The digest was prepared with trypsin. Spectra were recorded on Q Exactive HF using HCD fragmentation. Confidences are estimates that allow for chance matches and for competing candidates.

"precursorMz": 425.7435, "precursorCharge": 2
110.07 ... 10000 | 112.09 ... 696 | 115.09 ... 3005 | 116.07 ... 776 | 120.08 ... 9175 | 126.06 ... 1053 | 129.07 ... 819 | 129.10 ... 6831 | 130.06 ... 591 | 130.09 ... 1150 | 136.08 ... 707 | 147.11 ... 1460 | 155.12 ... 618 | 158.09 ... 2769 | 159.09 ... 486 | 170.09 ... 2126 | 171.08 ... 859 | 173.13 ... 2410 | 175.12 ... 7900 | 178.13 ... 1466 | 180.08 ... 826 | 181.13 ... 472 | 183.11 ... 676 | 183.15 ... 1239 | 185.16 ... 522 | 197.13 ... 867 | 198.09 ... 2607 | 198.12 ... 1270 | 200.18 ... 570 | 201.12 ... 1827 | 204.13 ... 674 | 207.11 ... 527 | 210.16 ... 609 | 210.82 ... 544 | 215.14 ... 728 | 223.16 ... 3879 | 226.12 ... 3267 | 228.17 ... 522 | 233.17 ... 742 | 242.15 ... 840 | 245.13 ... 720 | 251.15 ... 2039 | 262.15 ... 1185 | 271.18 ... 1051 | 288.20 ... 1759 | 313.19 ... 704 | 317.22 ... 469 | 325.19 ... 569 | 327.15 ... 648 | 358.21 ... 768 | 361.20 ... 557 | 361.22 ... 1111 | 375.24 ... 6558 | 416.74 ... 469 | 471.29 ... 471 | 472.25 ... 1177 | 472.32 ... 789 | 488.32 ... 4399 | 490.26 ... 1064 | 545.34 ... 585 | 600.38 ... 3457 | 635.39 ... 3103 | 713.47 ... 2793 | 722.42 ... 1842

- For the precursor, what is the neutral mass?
  Neutral mass: 849.472 Da; formula: (m/z − 1.00728) × 2.

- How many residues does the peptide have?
  It has 7 residues.

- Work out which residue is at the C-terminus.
  Arginine (R)

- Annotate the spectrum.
  175.12 (y1), 288.20 (y2), 375.24 (y3), 488.32 (y4), 635.39 (y5), 722.42 (y6), 158.09 (y1-NH3), 271.18 (y2-NH3), 358.21 (y3-NH3), 471.29 (y4-NH3), 198.09 (b2-H2O), 416.74 (p-H2O++), 112.09 (imm. R-NH3), 120.08 (imm. F)

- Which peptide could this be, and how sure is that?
  QSFLSIR
Confidence: almost certain, 99%